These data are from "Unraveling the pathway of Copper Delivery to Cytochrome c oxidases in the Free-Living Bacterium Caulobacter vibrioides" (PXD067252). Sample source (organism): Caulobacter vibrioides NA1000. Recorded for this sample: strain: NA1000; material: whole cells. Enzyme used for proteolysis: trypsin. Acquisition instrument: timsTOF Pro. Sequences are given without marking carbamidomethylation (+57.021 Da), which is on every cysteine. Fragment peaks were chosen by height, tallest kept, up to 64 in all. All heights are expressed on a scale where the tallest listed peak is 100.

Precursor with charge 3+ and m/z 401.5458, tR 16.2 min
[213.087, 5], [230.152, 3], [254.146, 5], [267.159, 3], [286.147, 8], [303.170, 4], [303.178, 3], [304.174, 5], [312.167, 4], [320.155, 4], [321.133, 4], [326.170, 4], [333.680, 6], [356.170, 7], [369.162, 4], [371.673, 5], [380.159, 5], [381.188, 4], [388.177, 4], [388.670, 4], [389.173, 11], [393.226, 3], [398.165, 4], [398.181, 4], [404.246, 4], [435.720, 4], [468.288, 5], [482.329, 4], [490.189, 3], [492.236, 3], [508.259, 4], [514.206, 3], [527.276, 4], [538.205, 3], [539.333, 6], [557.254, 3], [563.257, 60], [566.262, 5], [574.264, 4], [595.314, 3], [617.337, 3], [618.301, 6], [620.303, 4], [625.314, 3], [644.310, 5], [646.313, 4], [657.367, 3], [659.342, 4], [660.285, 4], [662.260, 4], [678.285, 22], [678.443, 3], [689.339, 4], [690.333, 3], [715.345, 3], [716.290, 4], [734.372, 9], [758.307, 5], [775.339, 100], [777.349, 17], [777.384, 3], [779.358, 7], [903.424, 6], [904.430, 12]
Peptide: VVTKPDMEQR (prob. 99%)
Mods: none
Error: +2.5 ppm
Bonds covered: 5 of 9
Precursor neutral mass: 1201.616 Da
Assignments:
213.087 int. PD
230.152 int. TK
286.147 y2-NH3
303.178 y2
388.177 y6++
563.257 y4
660.285 y5-H2O
678.285 y5
758.307 y6-NH3
775.339 y6
903.424 y7